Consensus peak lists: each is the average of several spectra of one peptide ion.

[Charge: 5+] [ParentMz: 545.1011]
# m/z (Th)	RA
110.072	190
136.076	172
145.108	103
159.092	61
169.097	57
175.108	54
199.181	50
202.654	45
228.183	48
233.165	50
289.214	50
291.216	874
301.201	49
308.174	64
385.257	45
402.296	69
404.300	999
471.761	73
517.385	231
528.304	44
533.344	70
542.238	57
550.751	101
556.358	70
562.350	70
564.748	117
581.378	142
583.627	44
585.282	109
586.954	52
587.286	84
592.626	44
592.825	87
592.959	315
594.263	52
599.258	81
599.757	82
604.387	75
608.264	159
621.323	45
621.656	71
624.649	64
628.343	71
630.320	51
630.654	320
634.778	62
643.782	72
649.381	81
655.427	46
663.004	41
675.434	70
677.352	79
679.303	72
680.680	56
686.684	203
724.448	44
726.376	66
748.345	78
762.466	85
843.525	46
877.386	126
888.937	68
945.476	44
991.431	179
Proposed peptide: [iTRAQ4plex]-YYNYENHSAAFK[iTRAQ4plex]LPAFLLK[iTRAQ4plex] (99%)
Theoretical neutral mass: 2720.4692 Da
Intensity explained: 69%
Residues the ladder does not order: Y2-N3, F11-K12
Marked peaks: y1 291.216, y2 404.300, y2^2 202.654, y3 517.385, b1 308.174, b3 585.282, b4 748.345, b5 877.386, b6 991.431, b7^2 564.748, b8^2 608.264, b9^2 643.782, b10^2 679.303, b12^2 888.937, b12^3 592.959, b13^2 945.476, b13^3 630.654, b14^3 663.004, b15^3 686.684, b8-H2O^2 599.258, b8-NH3^2 599.757, b9-H2O^2 634.778, internal PA 169.097, internal AAFK[iTRAQ4plex] 562.350, internal AFK[iTRAQ4plex]L 604.387, Imm-H 110.072, Imm-Y 136.076, whole tag 145.108

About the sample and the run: The material is from Plasmodium falciparum. Fragment ions were generated by HCD.